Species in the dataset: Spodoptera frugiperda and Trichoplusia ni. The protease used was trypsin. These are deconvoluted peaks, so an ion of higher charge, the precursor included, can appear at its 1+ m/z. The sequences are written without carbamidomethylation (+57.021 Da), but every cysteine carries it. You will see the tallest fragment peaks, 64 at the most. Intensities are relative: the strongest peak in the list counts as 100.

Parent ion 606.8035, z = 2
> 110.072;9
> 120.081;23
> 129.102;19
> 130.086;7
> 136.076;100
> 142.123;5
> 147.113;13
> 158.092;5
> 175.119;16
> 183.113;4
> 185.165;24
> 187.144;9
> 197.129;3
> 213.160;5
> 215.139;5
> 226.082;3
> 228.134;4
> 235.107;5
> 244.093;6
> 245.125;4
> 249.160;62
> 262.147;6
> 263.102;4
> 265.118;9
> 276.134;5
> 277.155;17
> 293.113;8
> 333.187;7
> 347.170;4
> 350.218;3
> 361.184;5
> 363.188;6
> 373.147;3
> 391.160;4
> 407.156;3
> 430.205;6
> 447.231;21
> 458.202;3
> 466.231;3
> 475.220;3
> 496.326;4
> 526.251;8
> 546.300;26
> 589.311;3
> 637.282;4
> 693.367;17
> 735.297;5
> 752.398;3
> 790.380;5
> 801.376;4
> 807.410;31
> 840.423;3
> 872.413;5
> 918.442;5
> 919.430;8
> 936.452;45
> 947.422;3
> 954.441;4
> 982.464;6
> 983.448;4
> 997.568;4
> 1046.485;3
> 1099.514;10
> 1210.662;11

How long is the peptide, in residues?
It has 10 residues.

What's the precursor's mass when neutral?
From (m/z − 1.00728) × 2 we get 1211.592 Da.

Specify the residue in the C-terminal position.
Arginine (R)

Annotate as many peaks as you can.
- 175.12: y1 +R
- 333.19: y3 +AS
- 447.23: y4 +N
- 546.30: y5 +V
- 693.37: y6 +F
- 807.41: y7 +N
- 936.45: y8 +E
- 1099.51: y9 +Y
- 277.16: b2 +LY
- 158.09: y1-NH3
- 245.13: y2-NH3
- 430.21: y4-NH3
- 790.38: y7-NH3
- 918.44: y8-H2O
- 919.43: y8-NH3
- 249.16: a2
- 226.08: internal EN-H2O
- 244.09: internal EN
- 265.12: internal YE-CO
- 293.11: internal YE
- 361.18: internal NFV
- 391.16: internal ENF
- 407.16: internal YEN
- 120.08: immonium F
- 136.08: immonium Y

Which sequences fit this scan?
LYENFVNASR
Match confidence: confident

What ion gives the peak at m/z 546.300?
The peak at m/z 546.300 is y5: the last 5 residues (VNASR), charge 1+.

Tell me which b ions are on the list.
b2.

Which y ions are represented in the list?
y1, y3, y4, y5, y6, y7, y8 and y9.

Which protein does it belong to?
SFRICE_005560 (SFRICE_005560, A0A2H1VT66, Spodoptera frugiperda), residues 342 to 351 (shared; other genes: 1).